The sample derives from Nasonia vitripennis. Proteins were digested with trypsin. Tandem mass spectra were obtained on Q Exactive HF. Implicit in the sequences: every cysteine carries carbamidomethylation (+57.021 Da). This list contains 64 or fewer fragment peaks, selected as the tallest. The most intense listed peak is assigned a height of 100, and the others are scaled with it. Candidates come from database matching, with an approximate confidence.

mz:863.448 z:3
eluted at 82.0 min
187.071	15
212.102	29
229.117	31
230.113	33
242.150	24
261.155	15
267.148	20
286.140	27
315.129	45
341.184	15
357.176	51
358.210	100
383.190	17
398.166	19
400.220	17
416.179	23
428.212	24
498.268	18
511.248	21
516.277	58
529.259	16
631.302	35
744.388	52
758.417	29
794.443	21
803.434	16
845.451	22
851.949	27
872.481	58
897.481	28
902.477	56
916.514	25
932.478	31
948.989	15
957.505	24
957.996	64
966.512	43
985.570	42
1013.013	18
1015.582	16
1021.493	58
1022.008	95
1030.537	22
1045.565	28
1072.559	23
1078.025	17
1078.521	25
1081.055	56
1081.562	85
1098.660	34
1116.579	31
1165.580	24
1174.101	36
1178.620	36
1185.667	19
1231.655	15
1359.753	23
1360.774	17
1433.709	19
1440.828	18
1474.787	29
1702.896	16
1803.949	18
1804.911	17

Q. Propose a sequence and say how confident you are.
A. AGIDATQQTDIDNFLLKLDGTPNK 99%

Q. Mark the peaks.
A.
* 187.07 = int(DA)
* 212.10 = int(PN)
* 229.12 = int(ID)
* 230.11 = int(TQ)
* 242.15 = b3+
* 261.16 = y2+
* 286.14 = int(GID)
* 341.18 = y3-NH3+
* 357.18 = b4+
* 358.21 = y3+
* 400.22 = a5+
* 416.18 = int(DATQ)
* 428.21 = b5+
* 498.27 = y5-H2O+
* 511.25 = b6-H2O+
* 516.28 = y5+
* 529.26 = b6+
* 631.30 = y6+
* 744.39 = y7+
* 794.44 = y14++
* 851.95 = y15++
* 872.48 = y8+
* 902.48 = y16++
* 957.51 = y17-H2O++
* 958.00 = y17-NH3++
* 966.51 = y17++
* 985.57 = y9+
* 1022.01 = y18-NH3++
* 1030.54 = y18++
* 1072.56 = y19-NH3++
* 1081.06 = y19++
* 1081.56 = y19++ M+1
* 1098.66 = y10+
* 1116.58 = y20++
* 1165.58 = y21-NH3++
* 1174.10 = y21++
* 1359.75 = y12+
* 1474.79 = y13+
* 1702.90 = y15+
* 1803.95 = y16+

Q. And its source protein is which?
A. Enolase (A0A7M7GCS8), residues 146 to 169; number of other genes with the same peptide: 2.

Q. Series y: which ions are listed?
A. y2, y3, y5, y6, y7, y8, y9, y10, y12, y13, y14, y15, y16, y17, y18, y19, y20 and y21.

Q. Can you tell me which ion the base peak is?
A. The ion y3+ accounts for m/z 358.210: the last 3 residues (PNK), charge 1+.

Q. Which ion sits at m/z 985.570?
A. The peak at m/z 985.570 is the ion y9+, which here means the last 9 residues (LKLDGTPNK), charge 1+.